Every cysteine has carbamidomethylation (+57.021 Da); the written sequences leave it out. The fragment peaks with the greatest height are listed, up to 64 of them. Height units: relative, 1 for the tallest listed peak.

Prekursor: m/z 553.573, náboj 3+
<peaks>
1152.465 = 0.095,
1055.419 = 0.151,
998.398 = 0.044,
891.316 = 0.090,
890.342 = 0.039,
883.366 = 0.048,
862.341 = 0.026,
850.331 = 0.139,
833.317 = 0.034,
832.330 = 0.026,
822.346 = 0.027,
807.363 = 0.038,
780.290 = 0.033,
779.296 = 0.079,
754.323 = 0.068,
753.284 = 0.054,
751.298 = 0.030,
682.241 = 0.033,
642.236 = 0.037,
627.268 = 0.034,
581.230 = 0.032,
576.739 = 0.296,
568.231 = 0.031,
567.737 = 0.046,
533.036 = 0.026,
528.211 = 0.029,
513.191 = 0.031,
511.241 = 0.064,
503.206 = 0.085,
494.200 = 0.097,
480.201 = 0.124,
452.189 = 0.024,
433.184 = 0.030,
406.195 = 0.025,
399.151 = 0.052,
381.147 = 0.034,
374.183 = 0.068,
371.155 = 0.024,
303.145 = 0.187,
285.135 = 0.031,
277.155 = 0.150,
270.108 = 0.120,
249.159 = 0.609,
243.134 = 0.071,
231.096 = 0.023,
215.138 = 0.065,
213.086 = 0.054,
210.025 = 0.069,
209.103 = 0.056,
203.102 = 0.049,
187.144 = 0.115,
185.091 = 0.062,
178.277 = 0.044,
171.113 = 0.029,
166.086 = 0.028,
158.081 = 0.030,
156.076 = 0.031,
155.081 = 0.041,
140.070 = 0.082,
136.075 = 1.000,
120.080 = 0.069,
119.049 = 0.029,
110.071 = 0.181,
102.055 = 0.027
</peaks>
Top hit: YLETPGDENEHAHF
Conf.: 99%
Modified residues: none
Chemical formula: C73H99N19O26
Bond coverage: 11 of 13
Protein: Amyloid-beta precursor protein (APP, P05067)
Neutral mass: 1657.697 Da
Peptide ends: one end was not made by the enzyme
Peak assignments: y1 166.09 | y2 303.15 | y3 374.18 | y4 511.24 | y6 754.32 | y7 883.37 | y8 998.40 | y9 1055.42 | y9++ 528.21 | y10 1152.47 | y10++ 576.74 | y11++ 627.27 | b2 277.16 | b3 406.20 | y2-H2O 285.14 | y7-H2O++ 433.18 | y10-H2O++ 567.74 | y10-NH3++ 568.23 | a2 249.16 | internal-PG 155.08 | internal-ET-CO 203.10 | internal-HA 209.10 | internal-ET-H2O 213.09 | internal-LE-CO 215.14 | internal-ET 231.10 | internal-LE 243.13 | internal-PGD 270.11 | internal-TPGD 371.16 | internal-PGDE 399.15 | internal-NEHA 452.19 | internal-PGDEN 513.19 | internal-PGDENE 642.24 | immonium E 102.06 | immonium H 110.07 | immonium F 120.08 | immonium Y 136.08

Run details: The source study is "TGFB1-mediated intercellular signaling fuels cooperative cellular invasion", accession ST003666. The material is from Homo sapiens. The sample: material: conditioned medium; strain: leader subpopulation. Digestion of the proteins employed trypsin. Setup: Thermo Orbitrap Fusion Lumos Tribrid, HCD.